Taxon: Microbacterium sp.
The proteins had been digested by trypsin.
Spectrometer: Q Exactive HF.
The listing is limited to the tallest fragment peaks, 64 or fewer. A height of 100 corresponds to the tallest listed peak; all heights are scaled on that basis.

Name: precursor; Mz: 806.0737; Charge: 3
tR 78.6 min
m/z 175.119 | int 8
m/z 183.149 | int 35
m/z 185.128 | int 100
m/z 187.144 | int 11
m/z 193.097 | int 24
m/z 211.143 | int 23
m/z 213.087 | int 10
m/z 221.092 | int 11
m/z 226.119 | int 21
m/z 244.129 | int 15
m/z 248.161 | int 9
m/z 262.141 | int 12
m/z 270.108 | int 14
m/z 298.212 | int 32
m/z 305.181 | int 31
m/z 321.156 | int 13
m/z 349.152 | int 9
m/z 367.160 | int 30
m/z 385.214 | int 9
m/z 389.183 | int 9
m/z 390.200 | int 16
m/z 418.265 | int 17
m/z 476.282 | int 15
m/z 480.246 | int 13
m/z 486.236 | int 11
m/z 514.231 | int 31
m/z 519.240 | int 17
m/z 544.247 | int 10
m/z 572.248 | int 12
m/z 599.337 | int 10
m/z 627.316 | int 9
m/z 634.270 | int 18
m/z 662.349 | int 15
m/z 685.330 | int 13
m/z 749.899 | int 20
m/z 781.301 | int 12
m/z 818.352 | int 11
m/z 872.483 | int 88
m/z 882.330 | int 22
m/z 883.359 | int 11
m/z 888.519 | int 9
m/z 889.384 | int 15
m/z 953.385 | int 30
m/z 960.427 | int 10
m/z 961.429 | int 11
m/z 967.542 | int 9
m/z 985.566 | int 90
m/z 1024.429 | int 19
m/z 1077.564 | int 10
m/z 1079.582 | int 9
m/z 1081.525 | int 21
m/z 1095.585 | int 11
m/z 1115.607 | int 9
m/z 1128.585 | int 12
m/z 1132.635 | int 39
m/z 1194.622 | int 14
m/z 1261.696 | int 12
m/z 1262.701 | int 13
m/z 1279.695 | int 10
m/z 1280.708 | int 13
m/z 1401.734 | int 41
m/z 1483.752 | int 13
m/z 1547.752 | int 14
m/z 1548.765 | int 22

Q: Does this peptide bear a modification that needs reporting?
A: Yes, modified as follows: oxidation on M17.

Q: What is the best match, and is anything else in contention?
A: AILAEYAHPLVTLAATM(+15.99)DEGADK
Confidence: 0.99

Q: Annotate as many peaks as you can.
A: {"b(2)": 185.128, "y(2)-H2O": 244.129, "y(2)": 262.141, "b(3)": 298.212, "y(4)": 390.200, "y(5)": 519.240, "y(6)": 634.270, "y(7)": 781.301, "y(8)-CH4SO": 818.352, "y(9)-CH4SO": 889.384, "y(9)": 953.385, "y(10)-CH4SO": 960.427, "y(10)-CH4SO isotope": 961.429, "y(10)": 1024.429, "b(10)": 1079.582, "b(12)-H2O": 1261.696, "b(12)-H2O isotope": 1262.701, "b(12)": 1279.695, "b(12) isotope": 1280.708, "y(15)": 1547.752, "y(15) isotope": 1548.765}

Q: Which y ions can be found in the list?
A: y2, y4, y5, y6, y7, y9, y10 and y15.

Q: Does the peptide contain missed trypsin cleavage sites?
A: Missed sites: 0.

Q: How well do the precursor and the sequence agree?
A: Against the calculated m/z of 806.0737, the error is 0.0 ppm.